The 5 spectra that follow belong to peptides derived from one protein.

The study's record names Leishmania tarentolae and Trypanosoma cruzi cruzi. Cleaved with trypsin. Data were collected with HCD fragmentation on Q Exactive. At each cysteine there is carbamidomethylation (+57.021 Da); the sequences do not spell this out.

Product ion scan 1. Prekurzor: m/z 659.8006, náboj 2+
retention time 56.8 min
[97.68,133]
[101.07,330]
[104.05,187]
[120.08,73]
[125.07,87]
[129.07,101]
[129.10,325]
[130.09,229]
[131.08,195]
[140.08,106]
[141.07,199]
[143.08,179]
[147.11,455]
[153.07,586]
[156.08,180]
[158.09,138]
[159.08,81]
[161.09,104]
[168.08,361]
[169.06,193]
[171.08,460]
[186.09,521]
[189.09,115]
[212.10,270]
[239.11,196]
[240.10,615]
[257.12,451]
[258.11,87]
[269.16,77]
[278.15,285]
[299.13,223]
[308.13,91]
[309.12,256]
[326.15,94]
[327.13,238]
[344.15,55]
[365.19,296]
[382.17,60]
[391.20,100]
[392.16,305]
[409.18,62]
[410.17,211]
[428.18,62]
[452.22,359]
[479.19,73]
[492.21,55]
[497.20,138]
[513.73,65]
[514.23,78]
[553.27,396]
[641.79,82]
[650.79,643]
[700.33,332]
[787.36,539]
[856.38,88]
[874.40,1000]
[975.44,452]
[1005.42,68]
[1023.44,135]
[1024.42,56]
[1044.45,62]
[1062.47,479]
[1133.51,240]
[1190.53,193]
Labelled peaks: 147.11 is y1 +K | 278.15 is y2 +M | 365.19 is y3 +S | 452.22 is y4 +S | 553.27 is y5 +T | 700.33 is y6 +F | 787.36 is y7 +S | 874.40 is y8 +S | 975.44 is y9 +T | 1062.47 is y10 +S | 1133.51 is y11 +A | 1190.53 is y12 +G | 186.09 is b2 +QG | 257.12 is b3 +A | 344.15 is b4 +S | 129.10 is y1-H2O | 130.09 is y1-NH3 | 856.38 is y8-H2O | 168.08 is b2-H2O | 169.06 is b2-NH3 | 239.11 is b3-H2O | 240.10 is b3-NH3 | 326.15 is b4-H2O | 327.13 is b4-NH3 | 428.18 is b5-NH3 | 514.23 is b6-H2O | 1023.44 is b11-H2O | 1024.42 is b11-NH3 | 101.07 is a1 | 158.09 is a2 | 650.79 is precursor-H2O^2 | 129.07 is int. GA | 131.08 is int. AS-CO | 141.07 is int. AS-H2O | 159.08 is int. AS | 161.09 is int. ST-CO | 171.08 is int. ST-H2O | 189.09 is int. ST | 104.05 is immonium M | 120.08 is immonium F
First choice: QGASTSSFTSSMK (prob. 0.99)

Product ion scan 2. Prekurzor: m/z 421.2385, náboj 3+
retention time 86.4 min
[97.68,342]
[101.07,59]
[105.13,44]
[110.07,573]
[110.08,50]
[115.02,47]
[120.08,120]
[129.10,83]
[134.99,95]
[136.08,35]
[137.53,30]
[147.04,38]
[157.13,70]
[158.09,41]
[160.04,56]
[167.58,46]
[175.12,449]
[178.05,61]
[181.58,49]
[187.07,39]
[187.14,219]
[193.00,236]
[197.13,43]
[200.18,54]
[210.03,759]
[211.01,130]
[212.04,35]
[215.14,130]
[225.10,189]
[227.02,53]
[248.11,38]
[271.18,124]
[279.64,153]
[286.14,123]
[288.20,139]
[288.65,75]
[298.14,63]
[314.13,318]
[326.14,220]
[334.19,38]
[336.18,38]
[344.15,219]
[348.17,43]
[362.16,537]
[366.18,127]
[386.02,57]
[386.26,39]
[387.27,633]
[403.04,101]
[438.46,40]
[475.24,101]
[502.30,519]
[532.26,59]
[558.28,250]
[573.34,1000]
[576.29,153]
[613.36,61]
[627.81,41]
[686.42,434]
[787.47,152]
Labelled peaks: 175.12 is y1 +R | 288.20 is y2 +I | 387.27 is y3 +V | 502.30 is y4 +D | 573.34 is y5 +A | 686.42 is y6 +L | 787.47 is y7 +T | 225.10 is b2 +HS | 362.16 is b3 +H | 181.58 is b3^2 | 475.24 is b4 +L | 576.29 is b5 +T | 288.65 is b5^2 | 158.09 is y1-NH3 | 271.18 is y2-NH3 | 344.15 is b3-H2O | 558.28 is b5-H2O | 279.64 is b5-H2O^2 | 336.18 is b6-H2O^2 | 187.07 is int. AD | 187.14 is int. LT-CO | 197.13 is int. LT-H2O | 215.14 is int. LT | 286.14 is int. ADV | 110.07 is immonium H
First choice: HSHLTLADVIR (prob. 0.99)

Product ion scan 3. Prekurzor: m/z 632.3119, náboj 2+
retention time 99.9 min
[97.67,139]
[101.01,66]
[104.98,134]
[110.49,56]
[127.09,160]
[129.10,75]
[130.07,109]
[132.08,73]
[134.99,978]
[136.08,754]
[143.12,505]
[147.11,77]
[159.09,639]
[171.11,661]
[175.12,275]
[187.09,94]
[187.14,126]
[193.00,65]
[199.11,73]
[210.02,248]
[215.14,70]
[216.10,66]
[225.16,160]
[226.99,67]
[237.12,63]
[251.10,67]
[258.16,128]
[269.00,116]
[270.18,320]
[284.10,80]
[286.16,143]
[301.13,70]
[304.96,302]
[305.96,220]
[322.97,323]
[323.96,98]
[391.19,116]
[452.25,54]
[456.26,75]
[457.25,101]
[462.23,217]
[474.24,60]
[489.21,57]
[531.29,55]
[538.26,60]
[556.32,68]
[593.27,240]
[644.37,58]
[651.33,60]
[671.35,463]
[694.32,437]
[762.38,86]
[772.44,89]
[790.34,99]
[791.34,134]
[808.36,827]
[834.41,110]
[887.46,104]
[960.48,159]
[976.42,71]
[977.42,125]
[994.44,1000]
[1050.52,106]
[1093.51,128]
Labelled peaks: 175.12 is y1 +R | 391.19 is y3 +SE | 462.23 is y4 +A | 593.27 is y5 +M | 694.32 is y6 +T | 808.36 is y7 +N | 994.44 is y8 +W | 1093.51 is y9 +V | 171.11 is b2 +GL | 270.18 is b3 +V | 456.26 is b4 +W | 671.35 is b6 +NT | 790.34 is y7-H2O | 791.34 is y7-NH3 | 977.42 is y8-NH3 | 489.21 is y8-NH3^2 | 143.12 is a2 | 216.10 is int. NT | 258.16 is int. VW-CO | 286.16 is int. VW | 301.13 is int. WN | 159.09 is immonium W
First choice: GLVWNTMASER (prob. 0.99)
Looks chimeric with: RSAAAVDYTPTYFAAYK (3+), giving 147.11 is y1 | 452.25 is y4 | 457.25 is b5 | 556.32 is b6 | 762.38 is y6 | 834.41 is b8 | 960.48 is y8

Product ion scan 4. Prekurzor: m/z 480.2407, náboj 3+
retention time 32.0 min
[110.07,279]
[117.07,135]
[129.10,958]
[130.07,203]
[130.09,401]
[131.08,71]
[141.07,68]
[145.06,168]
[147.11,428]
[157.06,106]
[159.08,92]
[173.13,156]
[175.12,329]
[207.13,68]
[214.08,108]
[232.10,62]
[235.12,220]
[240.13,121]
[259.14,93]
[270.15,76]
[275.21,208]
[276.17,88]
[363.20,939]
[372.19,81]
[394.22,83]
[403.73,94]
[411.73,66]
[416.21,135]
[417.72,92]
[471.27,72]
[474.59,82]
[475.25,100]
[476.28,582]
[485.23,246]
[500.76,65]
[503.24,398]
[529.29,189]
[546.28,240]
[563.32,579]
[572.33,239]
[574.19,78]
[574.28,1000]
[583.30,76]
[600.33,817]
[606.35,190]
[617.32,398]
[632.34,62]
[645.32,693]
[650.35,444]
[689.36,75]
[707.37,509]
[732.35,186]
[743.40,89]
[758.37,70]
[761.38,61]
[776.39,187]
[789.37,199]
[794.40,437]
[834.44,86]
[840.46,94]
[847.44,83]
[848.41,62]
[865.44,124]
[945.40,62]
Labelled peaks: 175.12 is y1 +R | 276.17 is y2 +T | 363.20 is y3 +S | 476.28 is y4 +L | 563.32 is y5 +S | 650.35 is y6 +S | 707.37 is y7 +G | 794.40 is y8 +S | 865.44 is y9 +A | 416.21 is b3 +RVC | 503.24 is b4 +S | 574.28 is b5 +A | 645.32 is b6 +A | 732.35 is b7 +S | 789.37 is b8 +G | 259.14 is y2-NH3 | 546.28 is y5-NH3 | 632.34 is y6-H2O | 689.36 is y7-H2O | 776.39 is y8-H2O | 847.44 is y9-H2O | 848.41 is y9-NH3 | 485.23 is b4-H2O | 475.25 is a4 | 617.32 is a6 | 761.38 is a8 | 117.07 is int. SG-CO | 131.08 is int. SA-CO | 141.07 is int. SA-H2O | 145.06 is int. SG | 159.08 is int. SA | 214.08 is int. SGS-H2O | 232.10 is int. SGS
First choice: RVCSAASGSSLSTR (prob. 0.99)
Looks chimeric with: RVSWAPHTTEKK (3+), giving 147.11 is y1 | 275.21 is y2 | 529.29 is b4 | 600.33 is b5 | 606.35 is y5 | 743.40 is y6 | 834.44 is b7 | 840.46 is y7

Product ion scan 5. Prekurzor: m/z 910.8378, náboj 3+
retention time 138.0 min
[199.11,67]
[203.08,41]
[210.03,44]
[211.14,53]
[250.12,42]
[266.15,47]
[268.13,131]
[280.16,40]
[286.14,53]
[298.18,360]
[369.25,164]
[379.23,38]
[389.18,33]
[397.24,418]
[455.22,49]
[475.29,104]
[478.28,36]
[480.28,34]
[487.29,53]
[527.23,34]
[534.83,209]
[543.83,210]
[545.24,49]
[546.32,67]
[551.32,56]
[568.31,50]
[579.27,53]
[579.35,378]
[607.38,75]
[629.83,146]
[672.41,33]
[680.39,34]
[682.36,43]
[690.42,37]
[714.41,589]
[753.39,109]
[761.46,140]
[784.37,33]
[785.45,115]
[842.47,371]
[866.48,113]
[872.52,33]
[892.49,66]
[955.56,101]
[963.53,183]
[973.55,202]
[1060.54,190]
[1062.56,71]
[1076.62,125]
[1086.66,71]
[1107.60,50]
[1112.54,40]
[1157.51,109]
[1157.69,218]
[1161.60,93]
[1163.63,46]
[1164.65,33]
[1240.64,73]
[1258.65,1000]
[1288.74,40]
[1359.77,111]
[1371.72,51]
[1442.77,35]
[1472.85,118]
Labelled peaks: 475.29 is y4 | 546.32 is y5 +A | 714.41 is y7 +PA | 785.45 is y8 +A | 842.47 is y9 +G | 1060.54 is y11 +SM | 1161.60 is y12 +T | 1258.65 is y13 +P | 629.83 is y13^2 | 1371.72 is y14 +L | 1442.77 is y15 +A | 1062.56 is y22^2 | 298.18 is b3 +SPL | 397.24 is b4 +V | 607.38 is b6 +PL | 872.52 is b9 +PPA | 1086.66 is b11 +TL | 1157.69 is b12 +A | 1288.74 is b13 +M | 1359.77 is b14 +A | 1472.85 is b15 +L | 1240.64 is y13-H2O | 280.16 is b3-H2O | 379.23 is b4-H2O | 955.56 is b10-H2O | 369.25 is a4 | 199.11 is int. PT | 203.08 is int. AM | 211.14 is int. PL | 266.15 is int. PPA | 268.13 is int. PTS-H2O | 286.14 is int. PTS | 455.22 is int. PAASQ | 480.28 is int. PPATL | 545.24 is int. PTSMGA | 551.32 is int. PPATLA | 568.31 is int. PAASQL
First choice: SPLVPLPPATLAMALPTSMGAPAASQLK (prob. 0.99)

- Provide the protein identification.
  Uncharacterized protein (LtaPh_0304900, A0A640KCT2, Leishmania tarentolae).